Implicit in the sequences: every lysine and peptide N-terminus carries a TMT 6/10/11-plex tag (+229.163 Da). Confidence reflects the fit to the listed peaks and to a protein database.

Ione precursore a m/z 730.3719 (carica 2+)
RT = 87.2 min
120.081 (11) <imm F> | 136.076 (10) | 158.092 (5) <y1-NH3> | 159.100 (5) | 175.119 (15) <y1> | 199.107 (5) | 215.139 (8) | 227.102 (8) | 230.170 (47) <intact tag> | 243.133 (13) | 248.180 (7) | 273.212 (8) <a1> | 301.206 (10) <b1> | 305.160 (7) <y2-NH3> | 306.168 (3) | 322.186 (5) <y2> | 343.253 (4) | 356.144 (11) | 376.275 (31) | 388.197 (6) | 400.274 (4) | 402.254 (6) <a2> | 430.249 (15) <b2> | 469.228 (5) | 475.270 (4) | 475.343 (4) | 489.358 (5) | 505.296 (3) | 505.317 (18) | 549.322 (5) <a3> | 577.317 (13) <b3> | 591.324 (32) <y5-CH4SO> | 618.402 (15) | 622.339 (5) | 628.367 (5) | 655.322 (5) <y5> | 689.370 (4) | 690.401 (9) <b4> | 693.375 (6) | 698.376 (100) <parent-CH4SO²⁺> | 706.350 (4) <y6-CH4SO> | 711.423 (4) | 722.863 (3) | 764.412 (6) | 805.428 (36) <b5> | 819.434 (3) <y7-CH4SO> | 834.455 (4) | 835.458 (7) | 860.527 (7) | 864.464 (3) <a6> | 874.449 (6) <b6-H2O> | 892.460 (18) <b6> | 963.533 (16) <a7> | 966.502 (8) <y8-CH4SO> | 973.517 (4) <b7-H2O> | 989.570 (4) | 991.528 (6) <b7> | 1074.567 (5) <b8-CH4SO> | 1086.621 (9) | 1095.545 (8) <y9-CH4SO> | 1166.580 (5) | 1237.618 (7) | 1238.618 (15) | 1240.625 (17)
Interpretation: AEFLDSVM(ox)FR 0.99
Modified residues: oxidation on M8
Molecular formula: C63[13C]4H103N14[15N]O19S
Calculated mass: 1458.7380 Da
Error: -6.0 ppm
Intensity explained: 59%
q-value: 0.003
From protein: Phosphoacetylglucosamine mutase (nst, Q9VTZ4)
Residues whose order the peaks leave open: none

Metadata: Species of origin: Drosophila melanogaster. The sample: run type: fraction series; strain: w1118; material: thorax (skeletal muscle), male; mixed conditions: age 1 week and 8 weeks; fraction: 2. Proteins were proteolysed with trypsin. The instrument in this experiment was Orbitrap Fusion; ions were fragmented by HCD.